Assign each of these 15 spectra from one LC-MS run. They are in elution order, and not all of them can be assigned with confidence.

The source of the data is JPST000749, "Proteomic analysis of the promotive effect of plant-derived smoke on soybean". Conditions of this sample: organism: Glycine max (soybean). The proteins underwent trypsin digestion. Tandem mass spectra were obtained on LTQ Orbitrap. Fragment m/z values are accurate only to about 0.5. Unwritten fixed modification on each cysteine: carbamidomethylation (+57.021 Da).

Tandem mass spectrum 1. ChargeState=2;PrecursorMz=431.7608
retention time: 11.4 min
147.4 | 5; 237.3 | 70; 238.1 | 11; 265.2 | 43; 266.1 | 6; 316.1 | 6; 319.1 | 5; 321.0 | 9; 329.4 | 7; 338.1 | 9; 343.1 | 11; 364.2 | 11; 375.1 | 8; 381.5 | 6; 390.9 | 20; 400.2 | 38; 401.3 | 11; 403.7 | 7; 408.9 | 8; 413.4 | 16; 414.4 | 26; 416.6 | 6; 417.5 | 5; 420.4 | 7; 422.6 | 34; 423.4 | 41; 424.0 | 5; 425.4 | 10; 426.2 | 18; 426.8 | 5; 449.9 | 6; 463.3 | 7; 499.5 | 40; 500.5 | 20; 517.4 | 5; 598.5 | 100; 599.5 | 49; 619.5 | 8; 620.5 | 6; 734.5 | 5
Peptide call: TYVVRPK (confidence 99%)
Explained peaks: 598.5 = y5; 237.3 = a2; 599.5 = y5 isotope; 265.2 = b2; 499.5 = y4; 400.2 = y3; 422.6 = precursor-H2O^2; 401.3 = y3 isotope; 364.2 = b3; 619.5 = b5; 463.3 = b4; 381.5 = y6^2

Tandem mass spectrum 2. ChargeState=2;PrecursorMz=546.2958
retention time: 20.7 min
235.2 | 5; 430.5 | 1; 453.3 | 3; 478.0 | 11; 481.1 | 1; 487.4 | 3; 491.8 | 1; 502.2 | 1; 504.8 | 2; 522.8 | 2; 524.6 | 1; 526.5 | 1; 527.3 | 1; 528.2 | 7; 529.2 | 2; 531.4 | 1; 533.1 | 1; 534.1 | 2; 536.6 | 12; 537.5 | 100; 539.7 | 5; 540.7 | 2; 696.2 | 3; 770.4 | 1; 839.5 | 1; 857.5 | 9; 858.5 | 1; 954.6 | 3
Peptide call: HPSINLPADK (confidence 90%)
Explained peaks: 537.5 = precursor-H2O^2; 478.0 = y9^2; 857.5 = y8; 235.2 = b2; 954.6 = y9; 839.5 = y8-H2O; 858.5 = y8 isotope

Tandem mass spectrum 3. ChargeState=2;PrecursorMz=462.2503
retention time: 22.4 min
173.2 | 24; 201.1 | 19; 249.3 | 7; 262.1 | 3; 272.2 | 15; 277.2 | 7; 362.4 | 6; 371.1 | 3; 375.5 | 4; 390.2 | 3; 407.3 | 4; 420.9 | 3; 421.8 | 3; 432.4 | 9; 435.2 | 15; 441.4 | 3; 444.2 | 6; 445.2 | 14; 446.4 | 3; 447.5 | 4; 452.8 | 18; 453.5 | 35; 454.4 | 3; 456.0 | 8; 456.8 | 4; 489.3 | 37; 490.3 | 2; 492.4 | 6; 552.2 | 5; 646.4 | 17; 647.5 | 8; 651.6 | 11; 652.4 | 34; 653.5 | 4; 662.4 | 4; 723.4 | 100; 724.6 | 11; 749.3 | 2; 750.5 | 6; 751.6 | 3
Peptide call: SLAYGGLSR (confidence 99%)
Explained peaks: 723.4 = y7; 489.3 = y5; 453.5 = precursor-H2O^2; 652.4 = y6; 173.2 = a2; 201.1 = b2; 435.2 = b4; 272.2 = b3; 724.6 = y7 isotope; 432.4 = y4; 492.4 = b5; 362.4 = y7^2; 662.4 = b7; 653.5 = y6 isotope; 262.1 = y2; 490.3 = y5 isotope; 749.3 = b8

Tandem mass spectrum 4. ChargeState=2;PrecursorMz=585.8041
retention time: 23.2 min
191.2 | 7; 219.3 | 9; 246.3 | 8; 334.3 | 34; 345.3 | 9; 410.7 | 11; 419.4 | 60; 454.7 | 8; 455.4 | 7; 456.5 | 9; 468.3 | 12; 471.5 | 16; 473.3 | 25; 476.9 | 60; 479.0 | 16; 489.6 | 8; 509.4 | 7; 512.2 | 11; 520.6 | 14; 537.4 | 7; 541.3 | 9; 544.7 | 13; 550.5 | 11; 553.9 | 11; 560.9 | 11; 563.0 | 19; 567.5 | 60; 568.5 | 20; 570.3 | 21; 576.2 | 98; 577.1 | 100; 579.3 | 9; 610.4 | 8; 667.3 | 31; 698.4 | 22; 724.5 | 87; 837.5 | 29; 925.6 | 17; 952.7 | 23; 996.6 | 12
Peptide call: AFDLGGHQVAR (confidence 99%)
Explained peaks: 577.1 = precursor-H2O^2; 724.5 = y7; 476.9 = y9^2; 419.4 = y8^2 or a4; 334.3 = b3; 667.3 = y6; 837.5 = y8; 473.3 = y4; 952.7 = y9; 698.4 = b7; 925.6 = b9; 996.6 = b10; 550.5 = y10^2; 345.3 = y3; 219.3 = b2; 246.3 = y2; 610.4 = y5; 455.4 = y4-H2O; 191.2 = a2

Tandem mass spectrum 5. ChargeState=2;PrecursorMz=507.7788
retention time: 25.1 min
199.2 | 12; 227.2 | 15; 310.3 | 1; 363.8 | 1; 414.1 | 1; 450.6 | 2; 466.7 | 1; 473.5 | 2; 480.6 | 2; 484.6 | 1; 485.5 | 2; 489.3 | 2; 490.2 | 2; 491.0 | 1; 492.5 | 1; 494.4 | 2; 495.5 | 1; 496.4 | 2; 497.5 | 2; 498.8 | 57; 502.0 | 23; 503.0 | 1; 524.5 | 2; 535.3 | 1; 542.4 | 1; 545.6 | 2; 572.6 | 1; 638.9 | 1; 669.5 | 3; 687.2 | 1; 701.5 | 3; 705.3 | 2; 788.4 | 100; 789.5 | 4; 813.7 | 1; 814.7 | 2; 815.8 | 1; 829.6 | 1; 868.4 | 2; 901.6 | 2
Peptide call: IISEVYYK (confidence 99%)
Explained peaks: 788.4 = y6; 498.8 = precursor-H2O^2; 227.2 = b2; 199.2 = a2; 789.5 = y6 isotope; 701.5 = y5; 705.3 = b6; 901.6 = y7; 473.5 = y3

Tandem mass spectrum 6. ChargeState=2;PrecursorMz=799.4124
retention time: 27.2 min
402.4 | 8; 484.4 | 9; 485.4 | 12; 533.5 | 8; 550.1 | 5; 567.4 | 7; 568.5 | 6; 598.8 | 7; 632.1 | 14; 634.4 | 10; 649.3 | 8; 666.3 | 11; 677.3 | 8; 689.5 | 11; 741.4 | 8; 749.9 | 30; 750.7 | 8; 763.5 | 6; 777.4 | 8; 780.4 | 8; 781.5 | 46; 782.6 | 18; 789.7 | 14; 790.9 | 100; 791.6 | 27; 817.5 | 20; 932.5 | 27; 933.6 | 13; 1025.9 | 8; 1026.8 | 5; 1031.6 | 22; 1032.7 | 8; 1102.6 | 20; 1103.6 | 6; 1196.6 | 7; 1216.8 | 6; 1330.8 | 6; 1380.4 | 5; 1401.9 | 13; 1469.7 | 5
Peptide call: VPANNAVDQSAEALAK (confidence 99%)
Explained peaks: 790.9 = precursor-H2O^2; 781.5 = b8; 749.9 = y15^2; 932.5 = y9; 1031.6 = y10; 1102.6 = y11; 817.5 = y8; 782.6 = b8 isotope; 1401.9 = y14; 933.6 = y9 isotope; 666.3 = b7; 689.5 = y7; 649.3 = b7-NH3; 402.4 = y4; 1032.7 = y10 isotope; 1196.6 = b12; 567.4 = b6; 1103.6 = y11 isotope; 1216.8 = y12; 1330.8 = y13; 763.5 = b8-H2O

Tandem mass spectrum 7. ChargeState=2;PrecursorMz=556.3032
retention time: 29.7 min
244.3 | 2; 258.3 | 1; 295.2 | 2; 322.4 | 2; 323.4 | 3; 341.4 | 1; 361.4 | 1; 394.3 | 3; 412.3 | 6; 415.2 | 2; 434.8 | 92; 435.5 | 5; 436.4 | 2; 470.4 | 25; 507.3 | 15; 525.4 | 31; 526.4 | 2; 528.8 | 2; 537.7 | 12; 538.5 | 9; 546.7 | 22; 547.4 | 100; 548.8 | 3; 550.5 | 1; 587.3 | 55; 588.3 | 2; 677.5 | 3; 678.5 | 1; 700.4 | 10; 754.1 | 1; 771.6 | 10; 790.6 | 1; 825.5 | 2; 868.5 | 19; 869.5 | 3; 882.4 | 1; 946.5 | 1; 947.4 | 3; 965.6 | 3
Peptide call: GDAPALPETLK (confidence 99%)
Explained peaks: 547.4 = precursor-H2O^2; 434.8 = y8^2; 587.3 = y5; 525.4 = b6; 470.4 = y9^2; 868.5 = y8; 507.3 = b6-H2O; 771.6 = y7; 700.4 = y6; 412.3 = b5; 965.6 = b10; 869.5 = y8 isotope; 323.4 = b4-H2O; 394.3 = b5-H2O; 588.3 = y5 isotope; 526.4 = b6 isotope

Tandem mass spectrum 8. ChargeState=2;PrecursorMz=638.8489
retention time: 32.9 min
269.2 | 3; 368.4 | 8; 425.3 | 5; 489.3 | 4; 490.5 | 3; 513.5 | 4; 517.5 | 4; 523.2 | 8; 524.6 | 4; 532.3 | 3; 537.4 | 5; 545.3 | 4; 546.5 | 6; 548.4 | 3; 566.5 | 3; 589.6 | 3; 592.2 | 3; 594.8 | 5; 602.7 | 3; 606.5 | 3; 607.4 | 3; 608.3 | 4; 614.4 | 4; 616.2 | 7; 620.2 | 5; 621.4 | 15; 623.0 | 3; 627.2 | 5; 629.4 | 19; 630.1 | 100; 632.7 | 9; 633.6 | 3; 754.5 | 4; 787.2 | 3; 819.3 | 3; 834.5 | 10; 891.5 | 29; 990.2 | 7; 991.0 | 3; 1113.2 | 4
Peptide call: GQTVGPLTFQTK (confidence 90%)
Explained peaks: 630.1 = precursor-H2O^2; 891.5 = y8; 834.5 = y7; 523.2 = y4; 368.4 = b4-H2O; 546.5 = y10^2; 425.3 = b5-H2O; 754.5 = b8; 607.4 = y5-NH3; 269.2 = b3-H2O

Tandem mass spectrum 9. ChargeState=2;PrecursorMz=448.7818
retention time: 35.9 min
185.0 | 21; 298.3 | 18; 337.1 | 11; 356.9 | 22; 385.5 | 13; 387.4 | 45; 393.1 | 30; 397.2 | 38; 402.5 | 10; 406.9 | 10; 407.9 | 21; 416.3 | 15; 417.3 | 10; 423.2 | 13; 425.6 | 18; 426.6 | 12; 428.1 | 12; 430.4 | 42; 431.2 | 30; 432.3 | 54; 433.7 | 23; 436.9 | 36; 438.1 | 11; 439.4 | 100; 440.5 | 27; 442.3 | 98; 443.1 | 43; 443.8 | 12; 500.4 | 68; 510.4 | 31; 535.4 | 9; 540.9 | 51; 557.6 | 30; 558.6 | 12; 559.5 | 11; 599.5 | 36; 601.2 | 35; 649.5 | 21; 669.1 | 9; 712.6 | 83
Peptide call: AILVLPDR (confidence 95%)
Explained peaks: 712.6 = y6; 500.4 = y4; 387.4 = y3; 397.2 = b4; 599.5 = y5; 510.4 = b5; 356.9 = y6^2; 185.0 = b2; 298.3 = b3

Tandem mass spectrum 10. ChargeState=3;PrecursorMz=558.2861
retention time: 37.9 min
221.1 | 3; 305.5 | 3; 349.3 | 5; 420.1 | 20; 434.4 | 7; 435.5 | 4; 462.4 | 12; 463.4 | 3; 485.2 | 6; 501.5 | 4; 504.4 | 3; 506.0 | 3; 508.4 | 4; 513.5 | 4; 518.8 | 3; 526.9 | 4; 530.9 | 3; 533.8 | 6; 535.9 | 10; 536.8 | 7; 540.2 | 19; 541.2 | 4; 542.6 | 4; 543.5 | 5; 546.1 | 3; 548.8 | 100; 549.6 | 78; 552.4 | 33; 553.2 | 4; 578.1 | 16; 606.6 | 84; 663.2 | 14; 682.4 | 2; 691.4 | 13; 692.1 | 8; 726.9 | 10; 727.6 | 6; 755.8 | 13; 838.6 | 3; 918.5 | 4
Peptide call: YGAGIGPGIYDIHSPR (confidence 90%)
Explained peaks: 606.6 = y11^2; 552.4 = precursor-H2O^3; 578.1 = y10^2; 663.2 = y12^2; 755.8 = y15^2; 691.4 = y13^2; 462.4 = b5; 726.9 = y14^2; 349.3 = b4; 221.1 = b2; 463.4 = b5 isotope

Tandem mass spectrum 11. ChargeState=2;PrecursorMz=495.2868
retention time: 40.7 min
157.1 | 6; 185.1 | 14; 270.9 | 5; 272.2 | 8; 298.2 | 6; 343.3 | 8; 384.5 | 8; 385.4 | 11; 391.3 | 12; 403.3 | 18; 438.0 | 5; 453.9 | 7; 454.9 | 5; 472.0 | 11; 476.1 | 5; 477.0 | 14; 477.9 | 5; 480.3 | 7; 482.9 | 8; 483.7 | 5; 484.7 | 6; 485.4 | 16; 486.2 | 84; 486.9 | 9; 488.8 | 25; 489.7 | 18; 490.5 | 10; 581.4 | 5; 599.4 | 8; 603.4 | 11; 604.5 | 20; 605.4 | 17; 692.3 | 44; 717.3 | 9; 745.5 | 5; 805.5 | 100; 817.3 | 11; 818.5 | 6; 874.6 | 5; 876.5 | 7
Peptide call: LALSDVPFK (confidence 99%)
Explained peaks: 805.5 = y7; 486.2 = precursor-H2O^2; 692.3 = y6; 403.3 = y7^2; 605.4 = y5; 185.1 = b2; 391.3 = y3; 385.4 = b4; 599.4 = b6; 876.5 = y8; 157.1 = a2; 298.2 = b3; 581.4 = b6-H2O

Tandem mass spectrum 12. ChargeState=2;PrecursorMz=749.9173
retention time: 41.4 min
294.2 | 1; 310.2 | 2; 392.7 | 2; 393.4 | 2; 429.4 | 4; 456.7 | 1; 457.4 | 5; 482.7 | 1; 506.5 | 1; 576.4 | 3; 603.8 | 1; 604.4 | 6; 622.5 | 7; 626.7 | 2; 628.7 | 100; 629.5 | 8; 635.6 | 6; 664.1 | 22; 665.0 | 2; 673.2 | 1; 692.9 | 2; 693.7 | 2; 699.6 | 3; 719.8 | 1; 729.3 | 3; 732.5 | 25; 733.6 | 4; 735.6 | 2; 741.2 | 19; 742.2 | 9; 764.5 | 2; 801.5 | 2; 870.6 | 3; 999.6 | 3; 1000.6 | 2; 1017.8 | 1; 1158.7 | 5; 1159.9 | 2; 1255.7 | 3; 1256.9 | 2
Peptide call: ATAPPPSLSAAFLQK (confidence 90%)
Explained peaks: 628.7 = y12^2; 664.1 = y13^2; 741.2 = precursor-H2O^2; 622.5 = b7; 604.4 = b7-H2O; 1158.7 = y11; 1255.7 = y12; 1256.9 = y12 isotope; 764.5 = y7; 735.6 = b8; 1159.9 = y11 isotope

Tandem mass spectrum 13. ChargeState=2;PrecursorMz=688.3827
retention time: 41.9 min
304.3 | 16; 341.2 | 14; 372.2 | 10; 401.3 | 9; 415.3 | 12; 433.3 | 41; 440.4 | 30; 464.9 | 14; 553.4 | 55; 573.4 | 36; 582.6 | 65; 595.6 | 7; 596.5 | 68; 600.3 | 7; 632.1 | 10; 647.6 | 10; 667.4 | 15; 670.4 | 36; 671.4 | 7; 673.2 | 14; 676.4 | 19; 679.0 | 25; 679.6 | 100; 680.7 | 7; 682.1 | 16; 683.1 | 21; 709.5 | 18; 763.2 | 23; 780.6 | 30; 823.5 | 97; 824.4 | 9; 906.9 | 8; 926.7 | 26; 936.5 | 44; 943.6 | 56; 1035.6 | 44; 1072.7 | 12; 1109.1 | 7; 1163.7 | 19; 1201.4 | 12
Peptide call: LVQVLNIYEER (confidence 99%)
Explained peaks: 679.6 = precursor-H2O^2; 823.5 = y6; 596.5 = y4; 582.6 = y9^2; 943.6 = b8; 553.4 = b5; 936.5 = y7; 1035.6 = y8; 433.3 = y3; 780.6 = b7; 440.4 = b4; 926.7 = b8-NH3; 1163.7 = y9; 709.5 = y5; 304.3 = y2; 667.4 = b6; 341.2 = b3; 1072.7 = b9; 415.3 = y3-H2O; 632.1 = y10^2; 824.4 = y6 isotope

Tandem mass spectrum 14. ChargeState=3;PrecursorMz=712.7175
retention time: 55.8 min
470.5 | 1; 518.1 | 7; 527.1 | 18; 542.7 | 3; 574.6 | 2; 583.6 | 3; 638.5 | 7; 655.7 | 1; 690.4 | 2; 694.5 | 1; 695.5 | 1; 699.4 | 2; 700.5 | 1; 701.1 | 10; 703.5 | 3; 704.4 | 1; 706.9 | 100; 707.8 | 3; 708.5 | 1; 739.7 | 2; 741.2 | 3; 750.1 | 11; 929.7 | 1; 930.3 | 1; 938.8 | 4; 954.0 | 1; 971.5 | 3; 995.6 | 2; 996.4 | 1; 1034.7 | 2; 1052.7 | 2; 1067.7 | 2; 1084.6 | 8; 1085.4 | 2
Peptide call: IFFANNTYLPSETPAPLLK (confidence 90%)
Explained peaks: 706.9 = precursor-H2O^3; 527.1 = y10^2; 750.1 = b13^2; 1084.6 = b9; 638.5 = y6; 518.1 = y10-H2O^2; 583.6 = y11^2; 971.5 = b8; 542.7 = b9^2; 699.4 = b12^2; 1085.4 = b9 isotope; 1052.7 = y10

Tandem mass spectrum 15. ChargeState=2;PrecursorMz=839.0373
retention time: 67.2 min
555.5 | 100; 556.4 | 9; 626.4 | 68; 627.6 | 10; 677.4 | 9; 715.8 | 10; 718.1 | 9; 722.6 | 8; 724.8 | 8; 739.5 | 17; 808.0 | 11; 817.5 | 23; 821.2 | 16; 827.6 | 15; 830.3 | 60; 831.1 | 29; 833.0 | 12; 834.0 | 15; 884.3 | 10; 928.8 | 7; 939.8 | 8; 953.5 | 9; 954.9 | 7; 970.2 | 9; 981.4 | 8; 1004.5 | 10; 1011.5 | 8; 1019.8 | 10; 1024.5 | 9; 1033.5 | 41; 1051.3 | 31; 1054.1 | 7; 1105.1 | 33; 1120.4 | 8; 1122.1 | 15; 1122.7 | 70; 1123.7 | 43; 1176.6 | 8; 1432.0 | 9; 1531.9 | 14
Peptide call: IANLALAGLTLAPLVVK (confidence 30%); alternatively LANLALAGLTLAPLVVK (confidence 30%); alternatively LANIALAGLTLAPLVVK (confidence 30%)
Mass alone cannot separate the I and L versions.
Explained peaks under the best match: 555.5 = y5; 1122.7 = b12; 626.4 = y6; 830.3 = precursor-H2O^2; 1123.7 = b12 isotope; 739.5 = y7; 627.6 = y6 isotope; 1432.0 = b15; 556.4 = y5 isotope